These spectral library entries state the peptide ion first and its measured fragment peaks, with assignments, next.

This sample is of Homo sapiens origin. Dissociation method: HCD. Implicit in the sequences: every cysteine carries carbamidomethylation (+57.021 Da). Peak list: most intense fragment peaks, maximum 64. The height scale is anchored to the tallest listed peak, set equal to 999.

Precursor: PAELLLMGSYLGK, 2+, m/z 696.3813
    110.071:135
    120.081:480
    129.102:263 [y1-H2O]
    130.086:65 [y1-NH3]
    136.076:348 [immonium Y]
    141.102:290 [a2]
    147.112:78 [y1]
    155.081:61
    159.091:176
    169.097:531 [b2]
    173.128:83
    175.118:216
    183.112:46
    187.107:59 [y2-NH3]
    197.128:61
    199.180:48 [LL-CO internal]
    201.123:144
    204.133:351 [y2]
    227.174:51 [LL internal]
    240.134:49
    243.133:124 [EL internal]
    249.123:209
    266.978:46
    270.147:47 [a3]
    277.117:88
    284.008:82
    298.139:999 [b3]
    308.656:65
    308.988:145
    317.217:186 [y3]
    383.229:164 [a4]
    411.171:55
    411.223:898 [b4]
    435.273:72
    480.279:142 [y4]
    496.310:171
    506.296:55 [b5-H2O]
    524.315:291
    537.315:154
    552.246:59
    567.310:82 [y5]
    616.305:234
    624.334:509 [y6]
    637.398:162 [b6]
    655.854:56
    665.334:49
    686.371:71
    689.319:161
    721.379:50
    755.374:652 [y7]
    789.391:49
    806.442:63
    824.381:72
    836.386:168
    864.457:53
    868.456:828 [y8]
    907.987:154
    963.539:63 [y9-H2O]
    981.544:531 [y9]
    982.532:196
    1094.628:280 [y10]
    1199.692:50
    1223.653:295 [y11]
    1294.709:204 [y12]
Assignment confidence: 99%

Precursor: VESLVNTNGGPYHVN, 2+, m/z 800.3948
    110.072:218 [immonium H]
    129.103:71
    147.114:66
    171.150:44
    173.130:354
    183.114:83
    185.166:73 [LV-CO internal]
    199.073:80 [ES-H2O internal]
    199.145:46
    201.125:973 [a2]
    209.141:159 [HV-CO internal]
    213.160:42 [LV internal]
    214.119:48 [y2-H2O]
    217.084:60 [ES internal]
    229.119:754 [b2]
    237.136:319 [HV internal]
    255.172:88
    266.151:53
    275.175:41
    282.183:81 [SLV-H2O internal]
    294.148:69
    298.141:999 [b3-H2O]
    300.193:222 [SLV internal]
    312.157:225 [ESL-H2O internal]
    316.152:540 [b3]
    327.168:48
    330.168:172 [ESL internal]
    369.190:311 [y3]
    383.231:340
    393.215:65
    397.206:60
    398.185:75 [PYH internal]
    401.243:168 [a4]
    411.228:400 [b4-H2O]
    424.484:44
    429.238:99 [b4]
    483.290:41
    510.296:49 [b5-H2O]
    512.229:72
    554.273:195
    583.303:65
    611.294:97
    629.311:295 [y5]
    686.329:203 [y6]
    708.316:81
    725.341:181
    727.323:71
    736.383:73
    743.352:382 [y7]
    841.367:100
    857.389:60 [y8]
    858.393:68
    913.422:53
    916.626:51
    923.412:66
    940.438:69 [y9-H2O]
    941.423:234 [y9-NH3]
    958.448:161 [y9]
    959.434:64
    1039.469:86
    1055.467:249 [y10-NH3]
    1072.488:306 [y10]
    1154.536:72 [y11-NH3]
    1171.569:95 [y11]
Assignment confidence: 99%

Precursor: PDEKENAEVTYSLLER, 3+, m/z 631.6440
    110.071:160
    120.081:351
    129.102:233
    133.060:150
    136.075:486 [immonium Y]
    141.102:153
    147.112:139
    157.133:160
    173.128:74 [VT-CO internal]
    175.119:390 [y1]
    185.164:151
    187.144:157
    199.180:168 [LL-CO internal]
    200.139:490
    201.123:227 [VT internal]
    203.066:65
    213.087:126 [b2]
    215.138:150
    220.092:210
    227.175:76 [LL internal]
    228.133:142
    237.122:275
    242.149:68
    272.172:278
    287.099:81
    289.161:63
    300.154:66 [AEV internal]
    342.132:68 [b3]
    359.157:61
    417.244:195 [y3]
    443.200:197
    448.193:75 [b8-H2O(2+)]
    448.687:182 [b8-NH3(2+)]
    457.198:239 [b8(2+)]
    484.223:59
    492.735:73
    506.731:151 [b9(2+)]
    530.332:246 [y4]
    583.299:73
    587.292:220
    599.265:63 [b5]
    617.360:840 [y5]
    623.819:61
    624.308:244
    646.352:156
    647.340:61
    678.348:239
    752.344:58
    780.425:807 [y6]
    784.345:62 [b7]
    790.376:152
    830.465:159
    866.426:70
    881.472:999 [y7]
    883.467:146
    913.386:300 [b8]
    923.428:73
    955.457:59
    976.485:154
    980.544:413 [y8]
    981.533:61
    1036.488:502
    1051.493:70
    1076.518:74
Assignment confidence: 99%

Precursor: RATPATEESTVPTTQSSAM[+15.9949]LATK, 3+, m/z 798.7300
    153.061:52
    171.108:45
    199.102:63
    248.154:81
    259.085:66
    282.101:47
    282.137:69
    319.196:49 [y3]
    329.185:133
    332.156:42
    355.184:174 [b7-H2O(2+)]
    360.131:39
    364.189:70 [b7(2+)]
    419.705:98 [b8-H2O(2+)]
    428.214:64 [PTTQ internal]
    428.710:313 [b8(2+)]
    432.278:48 [y4]
    454.208:34
    463.221:104 [b9-H2O(2+)]
    472.222:38 [b9(2+)]
    497.286:145 [b5]
    504.740:410
    513.745:182 [b10-H2O(2+)]
    515.237:34
    518.259:59 [y10-H2O(2+)]
    563.281:91 [b11-H2O(2+)]
    579.315:38 [y5]
    580.317:58 [b6-H2O]
    594.317:84 [y12-CH4SO(2+)]
    598.330:177 [b6]
    608.303:61
    617.312:57 [y12-H2O(2+)]
    617.804:43 [y12-NH3(2+)]
    626.315:542 [y12(2+)]
    633.309:76
    650.356:47 [y6]
    727.371:405 [b7]
    737.384:101 [y7]
    760.422:55 [y8-CH4SO]
    824.415:209 [y8]
    856.413:229 [b8]
    884.477:36
    888.483:37
    925.434:125 [b9-H2O]
    935.448:46 [y9-NH3]
    943.446:74 [b9]
    952.472:88 [y9]
    989.531:40
    1000.467:76
    1016.503:36 [a10]
    1026.482:618 [b10-H2O]
    1044.493:339 [b10]
    1053.523:142 [y10]
    1099.526:74
    1115.566:276 [a11]
    1125.566:52
    1143.561:737 [b11]
    1154.570:84 [y11]
    1164.544:36
    1169.615:36
    1187.624:348 [y12-CH4SO]
    1233.609:96 [y12-H2O]
    1251.623:999 [y12]
    1265.622:61
Assignment confidence: 99%